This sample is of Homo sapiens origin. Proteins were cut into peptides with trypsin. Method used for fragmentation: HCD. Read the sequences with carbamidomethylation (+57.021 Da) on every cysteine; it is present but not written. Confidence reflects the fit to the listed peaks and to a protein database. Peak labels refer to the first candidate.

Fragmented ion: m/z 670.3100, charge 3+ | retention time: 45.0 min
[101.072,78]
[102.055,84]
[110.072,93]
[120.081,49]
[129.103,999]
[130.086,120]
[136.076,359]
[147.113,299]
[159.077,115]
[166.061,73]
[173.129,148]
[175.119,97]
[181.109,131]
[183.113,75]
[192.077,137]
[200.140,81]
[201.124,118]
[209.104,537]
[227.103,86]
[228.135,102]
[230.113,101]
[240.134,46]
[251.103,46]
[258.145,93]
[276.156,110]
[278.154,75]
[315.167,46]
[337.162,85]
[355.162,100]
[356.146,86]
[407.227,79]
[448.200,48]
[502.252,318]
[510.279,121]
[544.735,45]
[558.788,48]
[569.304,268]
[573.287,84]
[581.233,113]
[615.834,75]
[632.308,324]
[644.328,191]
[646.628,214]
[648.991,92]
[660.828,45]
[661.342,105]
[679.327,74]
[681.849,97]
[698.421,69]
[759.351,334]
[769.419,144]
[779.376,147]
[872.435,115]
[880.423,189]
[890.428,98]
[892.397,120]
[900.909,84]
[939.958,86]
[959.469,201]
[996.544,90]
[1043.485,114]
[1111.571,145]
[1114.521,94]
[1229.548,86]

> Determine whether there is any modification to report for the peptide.
No, none to report.

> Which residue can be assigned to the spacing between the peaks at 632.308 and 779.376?
The observed gap, 147.068, agrees with the residue mass of phenylalanine (F), 147.068.

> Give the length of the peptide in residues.
Peptide length = 17 residues.

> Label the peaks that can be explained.
101.07 -> imm(Q), 102.06 -> imm(E), 110.07 -> imm(H), 120.08 -> imm(F), 129.10 -> y1-H2O+, 130.09 -> y1-NH3+, 136.08 -> imm(Y), 147.11 -> y1+, 181.11 -> a2+, 209.10 -> b2+, 278.15 -> y2+, 315.17 -> int(DAK), 337.16 -> b3+, 355.16 -> int(PQE), 448.20 -> b8++, 581.23 -> b5+, 632.31 -> y5+, 646.63 -> y16+++, 679.33 -> y11++, 779.38 -> y6+, 880.42 -> y7+, 892.40 -> y15-NH3++, 900.91 -> y15++, 1043.49 -> y8+, 1114.52 -> y9+, 1229.55 -> y10+

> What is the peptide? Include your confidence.
- AHQEDAKDAYTFPQEMK	0.99